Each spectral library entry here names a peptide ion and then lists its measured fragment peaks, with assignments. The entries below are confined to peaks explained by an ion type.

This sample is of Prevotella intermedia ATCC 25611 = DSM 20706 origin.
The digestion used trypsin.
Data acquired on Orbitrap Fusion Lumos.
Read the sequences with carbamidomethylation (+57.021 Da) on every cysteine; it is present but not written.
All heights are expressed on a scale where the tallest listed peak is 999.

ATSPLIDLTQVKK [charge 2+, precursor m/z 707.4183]
m/z 129.102; int 300; ion y1-H2O
m/z 130.086; int 72; ion y1-NH3
m/z 145.097; int 141; ion a2
m/z 147.113; int 198; ion y1
m/z 155.081; int 355; ion b2-H2O
m/z 157.097; int 137; ion internal SP-CO
m/z 173.092; int 136; ion b2
m/z 183.149; int 506; ion internal PL-CO
m/z 185.092; int 210; ion internal SP
m/z 211.144; int 497; ion internal PL
m/z 228.170; int 65; ion internal VK
m/z 229.118; int 48; ion internal ID
m/z 230.113; int 85; ion internal TQ
m/z 242.113; int 411; ion b3-H2O
m/z 257.198; int 50; ion y2-H2O
m/z 275.208; int 245; ion y2
m/z 280.165; int 208; ion internal SPL-H2O
m/z 298.176; int 329; ion internal SPL
m/z 324.228; int 99; ion internal PLI
m/z 329.182; int 58; ion a4
m/z 342.203; int 51; ion internal LID
m/z 357.177; int 58; ion b4
m/z 374.276; int 117; ion y3
m/z 411.260; int 69; ion internal SPLI
m/z 439.255; int 220; ion internal PLID
m/z 442.266; int 79; ion internal LTQV
m/z 458.224; int 94; ion internal DLTQ
m/z 472.793; int 69; ion y8^2+
m/z 502.336; int 95; ion y4
m/z 529.334; int 64; ion y9^2+
m/z 577.861; int 768; ion y10^2+
m/z 603.382; int 260; ion y5
m/z 612.372; int 140; ion y11-H2O^2+
m/z 621.376; int 245; ion y11^2+
m/z 716.466; int 322; ion y6
m/z 813.481; int 62; ion y7-H2O
m/z 831.493; int 999; ion y7
m/z 926.566; int 63; ion y8-H2O
m/z 944.576; int 985; ion y8
m/z 1057.660; int 338; ion y9
m/z 1154.712; int 461; ion y10
m/z 1241.743; int 122; ion y11
m/z 1242.748; int 162; ion y11 isotope
How sure: 99%

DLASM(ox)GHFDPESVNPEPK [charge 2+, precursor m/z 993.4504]
m/z 110.071; int 112; ion immonium H
m/z 129.102; int 331; ion y1-H2O
m/z 130.086; int 81; ion y1-NH3
m/z 147.112; int 185; ion y1
m/z 201.124; int 181; ion a2
m/z 226.155; int 190; ion y2-H2O
m/z 229.119; int 193; ion b2
m/z 244.166; int 999; ion y2
m/z 300.156; int 78; ion b3
m/z 341.147; int 71; ion internal NPE
m/z 355.198; int 111; ion y3-H2O
m/z 400.161; int 73; ion internal HFD
m/z 457.183; int 69; ion internal GHFD
m/z 470.262; int 343; ion y4
m/z 584.301; int 148; ion y5
m/z 664.308; int 142; ion b7-CH4SO
m/z 728.306; int 151; ion b7
m/z 811.375; int 175; ion b8-CH4SO
m/z 875.372; int 122; ion b8
m/z 926.400; int 377; ion b9-CH4SO
m/z 961.450; int 132; ion prec-CH4SO^2+
m/z 990.403; int 175; ion b9
m/z 991.403; int 200; ion b9 isotope
m/z 996.501; int 363; ion y9
m/z 1111.533; int 128; ion y10
m/z 1258.593; int 108; ion y11
m/z 1259.599; int 132; ion y11 isotope
m/z 1452.658; int 141; ion y13
How sure: 99%

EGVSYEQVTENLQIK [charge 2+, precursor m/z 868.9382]
m/z 101.071; int 141; ion immonium Q
m/z 129.102; int 533; ion y1-H2O
m/z 130.086; int 147; ion y1-NH3
m/z 136.075; int 694; ion immonium Y
m/z 147.113; int 326; ion y1
m/z 159.076; int 106; ion a2
m/z 169.061; int 140; ion b2-H2O
m/z 169.097; int 100; ion internal VS-H2O
m/z 187.071; int 597; ion b2
m/z 187.108; int 112; ion internal VS
m/z 201.123; int 112; ion internal VT
m/z 223.108; int 399; ion internal SY-CO
m/z 226.119; int 115; ion internal GVS-H2O
m/z 228.134; int 102; ion internal QV
m/z 242.150; int 152; ion internal LQ
m/z 244.093; int 101; ion internal EN
m/z 244.130; int 108; ion internal GVS
m/z 251.103; int 213; ion internal SY
m/z 258.109; int 197; ion internal EQ
m/z 258.145; int 109; ion a3
m/z 260.197; int 213; ion y2
m/z 268.129; int 192; ion b3-H2O
m/z 286.140; int 216; ion b3
m/z 293.114; int 188; ion internal YE
m/z 345.141; int 151; ion internal TEN
m/z 355.161; int 370; ion b4-H2O
m/z 356.193; int 139; ion internal NLQ
m/z 370.246; int 131; ion y3-H2O
m/z 371.229; int 195; ion y3-NH3
m/z 373.173; int 139; ion b4
m/z 380.146; int 163; ion internal SYE
m/z 388.256; int 204; ion y3
m/z 421.172; int 153; ion internal YEQ
m/z 458.225; int 166; ion internal EQVT
m/z 501.340; int 224; ion y4
m/z 508.205; int 116; ion internal SYEQ
m/z 518.226; int 131; ion b5-H2O
m/z 615.384; int 314; ion y5
m/z 744.426; int 329; ion y6
m/z 845.474; int 999; ion y7
m/z 944.542; int 525; ion y8
m/z 1055.571; int 302; ion y9-NH3
m/z 1072.598; int 354; ion y9
m/z 1183.630; int 144; ion y10-H2O
m/z 1201.642; int 356; ion y10
m/z 1364.707; int 184; ion y11
m/z 1451.739; int 281; ion y12
How sure: 99%